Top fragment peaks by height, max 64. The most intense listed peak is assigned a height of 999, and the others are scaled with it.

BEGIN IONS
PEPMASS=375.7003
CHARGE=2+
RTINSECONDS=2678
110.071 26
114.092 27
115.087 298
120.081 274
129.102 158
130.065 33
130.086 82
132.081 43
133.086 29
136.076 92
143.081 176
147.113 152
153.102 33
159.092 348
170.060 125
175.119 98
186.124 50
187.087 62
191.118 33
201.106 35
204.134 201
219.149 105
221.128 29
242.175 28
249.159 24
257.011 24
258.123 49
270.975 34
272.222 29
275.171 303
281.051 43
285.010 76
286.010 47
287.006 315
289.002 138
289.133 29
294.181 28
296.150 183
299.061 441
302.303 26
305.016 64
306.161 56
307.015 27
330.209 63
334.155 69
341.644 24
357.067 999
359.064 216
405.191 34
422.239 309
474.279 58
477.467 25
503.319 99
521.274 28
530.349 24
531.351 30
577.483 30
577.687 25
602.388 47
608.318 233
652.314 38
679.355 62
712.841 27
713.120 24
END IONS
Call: AAWFAGK
P(correct): 0.99
Mods: none
Chemical formula: C37H51N9O8
Calculated monoisotopic mass: 749.3861 Da
Explained intensity: 41%
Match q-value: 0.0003
Protein match: 2-isopropylmalate synthase (A0A0F7SIS5)
Protein's organism: Phaffia rhodozyma
Ion assignments: 159.092 imm. W, 422.239 y4, 275.171 y3, 115.087 a2, 120.081 imm. F, 608.318 y5, 204.134 y2, 296.150 y5-17^2, 143.081 b2, 129.102 y1-18, 147.113 y1, 130.086 y1-17, 679.355 y6, 186.124 y2-18, 405.191 int AWF

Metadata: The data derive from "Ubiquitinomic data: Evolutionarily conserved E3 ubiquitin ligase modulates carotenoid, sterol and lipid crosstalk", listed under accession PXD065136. In terms of species, the sample is from Phaffia rhodozyma. The sample: strain: CBS 6938; material: cells; time: 12 h culture; extract: K-ε-GG ubiquitin remnant peptide enrichment. The enzyme used for digestion was trypsin. Precursors were fragmented using HCD; instrument: Q Exactive HF-X.